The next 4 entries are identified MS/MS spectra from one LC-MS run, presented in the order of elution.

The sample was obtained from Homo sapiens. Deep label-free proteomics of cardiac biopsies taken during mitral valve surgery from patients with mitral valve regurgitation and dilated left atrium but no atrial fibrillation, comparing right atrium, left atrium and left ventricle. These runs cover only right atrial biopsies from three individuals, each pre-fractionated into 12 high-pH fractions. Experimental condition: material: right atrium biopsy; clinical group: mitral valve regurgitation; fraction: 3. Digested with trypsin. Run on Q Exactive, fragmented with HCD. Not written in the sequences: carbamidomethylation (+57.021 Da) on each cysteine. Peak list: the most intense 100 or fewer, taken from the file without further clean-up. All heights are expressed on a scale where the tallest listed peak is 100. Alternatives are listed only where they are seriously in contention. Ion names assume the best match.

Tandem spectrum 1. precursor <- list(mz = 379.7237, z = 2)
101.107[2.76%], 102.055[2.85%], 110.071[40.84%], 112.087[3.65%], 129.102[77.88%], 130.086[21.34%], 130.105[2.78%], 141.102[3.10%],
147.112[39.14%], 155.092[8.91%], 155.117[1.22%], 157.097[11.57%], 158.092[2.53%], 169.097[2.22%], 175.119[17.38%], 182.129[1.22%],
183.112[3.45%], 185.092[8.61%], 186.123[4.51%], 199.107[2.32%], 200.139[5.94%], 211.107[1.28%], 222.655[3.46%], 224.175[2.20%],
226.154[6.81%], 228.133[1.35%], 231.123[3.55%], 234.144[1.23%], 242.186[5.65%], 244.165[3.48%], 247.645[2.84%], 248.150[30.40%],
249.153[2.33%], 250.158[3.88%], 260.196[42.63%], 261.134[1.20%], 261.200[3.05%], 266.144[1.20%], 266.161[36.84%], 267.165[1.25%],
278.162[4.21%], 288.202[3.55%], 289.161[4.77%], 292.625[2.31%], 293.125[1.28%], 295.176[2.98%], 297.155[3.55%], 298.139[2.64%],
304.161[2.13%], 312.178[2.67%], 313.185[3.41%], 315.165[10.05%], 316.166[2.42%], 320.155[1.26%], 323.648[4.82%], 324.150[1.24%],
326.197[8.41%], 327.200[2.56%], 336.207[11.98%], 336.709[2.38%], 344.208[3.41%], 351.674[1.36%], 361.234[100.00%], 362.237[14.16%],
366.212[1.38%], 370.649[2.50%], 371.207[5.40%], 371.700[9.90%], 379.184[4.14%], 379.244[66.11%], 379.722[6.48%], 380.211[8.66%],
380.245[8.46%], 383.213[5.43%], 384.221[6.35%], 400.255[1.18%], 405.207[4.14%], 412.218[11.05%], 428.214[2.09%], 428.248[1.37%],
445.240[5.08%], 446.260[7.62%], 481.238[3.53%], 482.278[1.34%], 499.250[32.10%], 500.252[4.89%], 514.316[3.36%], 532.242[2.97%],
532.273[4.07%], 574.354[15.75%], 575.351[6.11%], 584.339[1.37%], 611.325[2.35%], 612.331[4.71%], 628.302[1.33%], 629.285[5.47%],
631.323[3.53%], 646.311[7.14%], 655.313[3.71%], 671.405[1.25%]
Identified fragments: 147.112 [y1 +K]; 260.196 [y2 +I]; 446.260 [y4 +AD]; 574.354 [y5 +K]; 671.405 [y6 +P]; 336.207 [y6^2]; 185.092 [b2 +SP]; 313.185 [b3 +K]; 384.221 [b4 +A]; 499.250 [b5 +D]; 612.331 [b6 +I]; 129.102 [y1-H2O]; 130.086 [y1-NH3]; 242.186 [y2-H2O]; 428.248 [y4-H2O]; 295.176 [b3-H2O]; 366.212 [b4-H2O]; 481.238 [b5-H2O]; 157.097 [a2]; 584.339 [a6]; 371.207 [precursor-NH3^2]; 379.722 [precursor^2]; 315.165 [internal-KAD]; 412.218 [internal-PKAD]; 101.107 [immonium K]; 130.105 [y1-H2O iso1]; 261.200 [y2 iso1]; 316.166 [internal-KAD iso1]; 336.709 [y6^2 iso1]; 500.252 [b5 iso1]
Matches: {"SPKADIK": 0.99}
Modifications: none; Calculated mass: 757.4334 Da; Precursor mass error: -0.7 ppm; Measured neutral mass: 757.433 Da

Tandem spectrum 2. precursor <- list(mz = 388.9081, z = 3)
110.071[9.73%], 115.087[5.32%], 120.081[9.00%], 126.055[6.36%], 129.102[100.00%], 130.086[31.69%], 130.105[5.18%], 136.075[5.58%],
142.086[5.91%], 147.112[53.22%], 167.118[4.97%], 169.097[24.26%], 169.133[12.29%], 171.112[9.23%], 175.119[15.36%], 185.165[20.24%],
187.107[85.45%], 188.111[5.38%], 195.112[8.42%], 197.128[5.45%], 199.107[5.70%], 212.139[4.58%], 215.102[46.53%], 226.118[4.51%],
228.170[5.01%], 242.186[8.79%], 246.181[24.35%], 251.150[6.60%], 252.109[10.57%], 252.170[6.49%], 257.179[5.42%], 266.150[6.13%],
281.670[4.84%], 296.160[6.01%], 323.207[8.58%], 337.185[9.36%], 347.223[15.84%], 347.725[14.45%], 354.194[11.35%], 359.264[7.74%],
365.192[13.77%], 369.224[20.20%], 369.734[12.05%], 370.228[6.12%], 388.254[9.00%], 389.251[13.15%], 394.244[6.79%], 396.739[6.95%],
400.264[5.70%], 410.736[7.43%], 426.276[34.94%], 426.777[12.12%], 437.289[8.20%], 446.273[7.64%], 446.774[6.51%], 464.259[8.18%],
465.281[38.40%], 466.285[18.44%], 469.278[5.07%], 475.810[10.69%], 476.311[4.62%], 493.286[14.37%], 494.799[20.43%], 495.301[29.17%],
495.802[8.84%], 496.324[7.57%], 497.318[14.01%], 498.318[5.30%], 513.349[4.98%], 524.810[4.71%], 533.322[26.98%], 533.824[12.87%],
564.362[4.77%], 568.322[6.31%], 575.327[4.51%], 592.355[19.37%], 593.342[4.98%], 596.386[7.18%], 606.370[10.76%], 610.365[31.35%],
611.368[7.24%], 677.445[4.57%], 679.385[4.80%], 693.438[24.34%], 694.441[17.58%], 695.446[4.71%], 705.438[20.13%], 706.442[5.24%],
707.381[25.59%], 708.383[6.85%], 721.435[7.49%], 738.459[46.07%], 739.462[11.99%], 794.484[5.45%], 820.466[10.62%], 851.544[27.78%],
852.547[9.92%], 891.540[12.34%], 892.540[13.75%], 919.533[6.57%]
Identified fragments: 147.112 [y1 +K]; 246.181 [y2 +V]; 359.264 [y3 +L]; 496.324 [y4 +H]; 610.365 [y5 +N]; 738.459 [y6 +K]; 369.734 [y6^2]; 851.544 [y7 +L]; 426.276 [y7^2]; 475.810 [y8^2 +V]; 533.322 [y9^2 +D]; 215.102 [b2 +VD]; 919.533 [b8]; 129.102 [y1-H2O]; 130.086 [y1-NH3]; 228.170 [y2-H2O]; 593.342 [y5-NH3]; 721.435 [y6-NH3]; 524.810 [y9-NH3^2]; 296.160 [b3-H2O]; 187.107 [a2]; 891.540 [a8]; 365.192 [internal-NHL]; 464.259 [internal-NHLV]; 493.286 [internal-LKNH]; 110.071 [immonium H]; 130.105 [y1-H2O iso1]; 188.111 [a2 iso1]; 426.777 [y7^2 iso1]; 476.311 [y8^2 iso1]; 533.824 [y9^2 iso1]; 611.368 [y5 iso1]; 739.462 [y6 iso1]; 852.547 [y7 iso1]; 892.540 [a8 iso1]
Matches: {"VDVLKNHLVK": 0.99}
Modifications: none; Calculated mass: 1163.7026 Da; Precursor mass error: -0.1 ppm; Measured neutral mass: 1163.702 Da

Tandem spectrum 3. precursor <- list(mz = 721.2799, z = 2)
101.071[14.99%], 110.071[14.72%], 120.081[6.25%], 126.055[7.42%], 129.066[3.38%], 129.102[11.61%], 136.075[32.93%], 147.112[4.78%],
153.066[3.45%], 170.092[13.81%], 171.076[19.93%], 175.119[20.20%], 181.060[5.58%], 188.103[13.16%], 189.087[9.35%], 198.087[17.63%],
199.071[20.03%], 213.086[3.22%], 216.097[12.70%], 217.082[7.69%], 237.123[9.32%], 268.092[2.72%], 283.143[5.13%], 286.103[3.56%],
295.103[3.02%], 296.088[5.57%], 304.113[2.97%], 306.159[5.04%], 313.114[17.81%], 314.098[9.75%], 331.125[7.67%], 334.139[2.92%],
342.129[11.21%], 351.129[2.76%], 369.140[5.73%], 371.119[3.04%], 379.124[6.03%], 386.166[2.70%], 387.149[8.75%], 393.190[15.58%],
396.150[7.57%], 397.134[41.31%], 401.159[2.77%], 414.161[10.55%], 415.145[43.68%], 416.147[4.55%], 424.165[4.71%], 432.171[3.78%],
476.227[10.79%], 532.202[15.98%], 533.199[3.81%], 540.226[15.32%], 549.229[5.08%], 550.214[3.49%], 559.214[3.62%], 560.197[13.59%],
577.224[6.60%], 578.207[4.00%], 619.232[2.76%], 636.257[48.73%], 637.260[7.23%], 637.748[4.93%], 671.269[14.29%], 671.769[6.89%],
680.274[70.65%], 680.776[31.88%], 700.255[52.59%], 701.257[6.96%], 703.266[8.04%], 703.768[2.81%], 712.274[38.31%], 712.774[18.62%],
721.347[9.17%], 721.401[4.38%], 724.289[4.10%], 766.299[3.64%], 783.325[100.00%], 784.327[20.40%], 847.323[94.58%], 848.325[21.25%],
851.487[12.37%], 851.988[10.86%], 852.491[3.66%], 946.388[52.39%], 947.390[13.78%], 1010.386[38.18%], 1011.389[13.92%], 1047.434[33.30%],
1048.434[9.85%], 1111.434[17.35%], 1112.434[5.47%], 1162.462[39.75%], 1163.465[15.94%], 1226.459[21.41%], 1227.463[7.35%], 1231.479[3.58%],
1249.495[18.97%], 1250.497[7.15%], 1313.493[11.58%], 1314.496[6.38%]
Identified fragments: 175.119 [y1 +R]; 306.159 [y2 +M]; 393.190 [y3 +S]; 540.226 [y4 +M(+15.99)]; 700.255 [y5 +C]; 847.323 [y6 +F]; 424.165 [y6^2]; 1010.386 [y7 +Y]; 1111.434 [y8 +T]; 1226.459 [y9 +D]; 1313.493 [y10 +S]; 216.097 [b2 +QS]; 331.125 [b3 +D]; 432.171 [b4 +T]; 476.227 [y4-CH4SO]; 636.257 [y5-CH4SO]; 783.325 [y6-CH4SO]; 946.388 [y7-CH4SO]; 1047.434 [y8-CH4SO]; 1162.462 [y9-CH4SO]; 1249.495 [y10-CH4SO]; 198.087 [b2-H2O]; 199.071 [b2-NH3]; 313.114 [b3-H2O]; 314.098 [b3-NH3]; 414.161 [b4-H2O]; 415.145 [b4-NH3]; 577.224 [b5-H2O]; 578.207 [b5-NH3]; 724.289 [b6-H2O]; 101.071 [a1]; 188.103 [a2]; 712.274 [precursor-H2O^2]; 189.087 [internal-DT-CO]; 217.082 [internal-DT]; 286.103 [internal-SDT-H2O]; 304.113 [internal-SDT]; 120.081 [immonium F]; 136.075 [immonium Y]; 416.147 [b4-NH3 iso1]; 637.260 [y5-CH4SO iso1]; 701.257 [y5 iso1]; 712.774 [precursor-H2O^2 iso1]; 784.327 [y6-CH4SO iso1]; 848.325 [y6 iso1]; 947.390 [y7-CH4SO iso1]; 1011.389 [y7 iso1]; 1048.434 [y8-CH4SO iso1]; 1112.434 [y8 iso1]; 1163.465 [y9-CH4SO iso1]; 1227.463 [y9 iso1]; 1250.497 [y10-CH4SO iso1]; 1314.496 [y10 iso1]
Matches: {"QSDTYFCM(+15.99)SMR": 0.99}
Modifications: oxidation on M8; Calculated mass: 1440.5472 Da; Precursor mass error: -1.4 ppm; Measured neutral mass: 1440.545 Da

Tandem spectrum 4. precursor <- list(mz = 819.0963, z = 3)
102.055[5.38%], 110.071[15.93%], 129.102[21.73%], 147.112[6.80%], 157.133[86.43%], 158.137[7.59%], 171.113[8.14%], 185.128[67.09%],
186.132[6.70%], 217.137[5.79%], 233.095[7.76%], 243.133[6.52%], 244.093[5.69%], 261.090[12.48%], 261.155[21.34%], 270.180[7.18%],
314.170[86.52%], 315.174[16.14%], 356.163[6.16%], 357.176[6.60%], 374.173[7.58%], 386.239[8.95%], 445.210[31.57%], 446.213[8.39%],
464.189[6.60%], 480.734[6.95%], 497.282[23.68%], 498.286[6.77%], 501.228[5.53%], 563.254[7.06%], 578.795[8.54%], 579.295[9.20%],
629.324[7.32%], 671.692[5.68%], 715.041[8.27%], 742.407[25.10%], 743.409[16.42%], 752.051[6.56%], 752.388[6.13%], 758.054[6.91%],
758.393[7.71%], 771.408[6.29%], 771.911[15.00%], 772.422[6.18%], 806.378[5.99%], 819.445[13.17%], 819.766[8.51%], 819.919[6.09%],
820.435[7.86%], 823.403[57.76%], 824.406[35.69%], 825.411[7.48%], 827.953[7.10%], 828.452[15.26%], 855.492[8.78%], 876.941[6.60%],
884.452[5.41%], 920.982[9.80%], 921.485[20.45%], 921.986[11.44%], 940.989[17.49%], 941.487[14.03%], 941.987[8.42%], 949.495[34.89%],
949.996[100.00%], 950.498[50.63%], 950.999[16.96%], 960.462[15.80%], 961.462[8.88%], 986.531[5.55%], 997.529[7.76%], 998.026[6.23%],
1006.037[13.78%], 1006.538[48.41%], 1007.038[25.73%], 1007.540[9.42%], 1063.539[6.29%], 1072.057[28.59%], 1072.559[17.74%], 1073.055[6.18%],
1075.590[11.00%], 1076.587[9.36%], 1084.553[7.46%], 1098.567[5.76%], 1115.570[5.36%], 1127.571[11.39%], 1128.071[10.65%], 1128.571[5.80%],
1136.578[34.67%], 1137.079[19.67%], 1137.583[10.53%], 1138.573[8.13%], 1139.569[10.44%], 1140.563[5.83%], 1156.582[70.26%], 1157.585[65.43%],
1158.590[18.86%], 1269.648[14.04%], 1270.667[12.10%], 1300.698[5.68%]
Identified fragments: 147.112 [y1 +K]; 261.155 [y2 +N]; 497.282 [y4 +HV]; 823.403 [y7 +PND]; 960.462 [y8 +H]; 480.734 [y8^2]; 1156.582 [y10 +PV]; 578.795 [y10^2]; 771.408 [y14^2]; 827.953 [y15^2 +L]; 920.982 [y17^2 +GE]; 949.495 [y18^2 +G]; 1006.037 [y19^2 +L]; 185.128 [b2 +AI]; 314.170 [b3 +E]; 445.210 [b4 +M]; 129.102 [y1-H2O]; 806.378 [y7-NH3]; 940.989 [y18-NH3^2]; 997.529 [y19-NH3^2]; 1127.571 [y21-NH3^2]; 157.133 [a2]; 171.113 [internal-LG]; 233.095 [internal-EM-CO]; 243.133 [internal-IE]; 244.093 [internal-GGE]; 261.090 [internal-EM]; 356.163 [internal-IEM-H2O]; 357.176 [internal-LGGE]; 374.173 [internal-IEM]; 386.239 [internal-LGSK]; 464.189 [internal-HPND]; 563.254 [internal-PNDHV]; 102.055 [immonium E]; 110.071 [immonium H]; 158.137 [a2 iso1]; 186.132 [b2 iso1]; 315.174 [b3 iso1]; 446.213 [b4 iso1]; 498.286 [y4 iso1]; 579.295 [y10^2 iso1]; 824.406 [y7 iso1]; 825.411 [y7 iso2]; 921.485 [y17^2 iso1]; 921.986 [y17^2 iso2]; 941.487 [y18-NH3^2 iso1]; 941.987 [y18-NH3^2 iso2]; 961.462 [y8 iso1]; 998.026 [y19-NH3^2 iso1]; 1128.071 [y21-NH3^2 iso1]; 1128.571 [y21-NH3^2 iso2]; 1157.585 [y10 iso1]; 1158.590 [y10 iso2]
Matches: {"AIEMLGGELGSKIPVHPNDHVNK": 0.99}
Modifications: none; Calculated mass: 2454.2689 Da; Precursor mass error: -0.8 ppm; Measured neutral mass: 2454.267 Da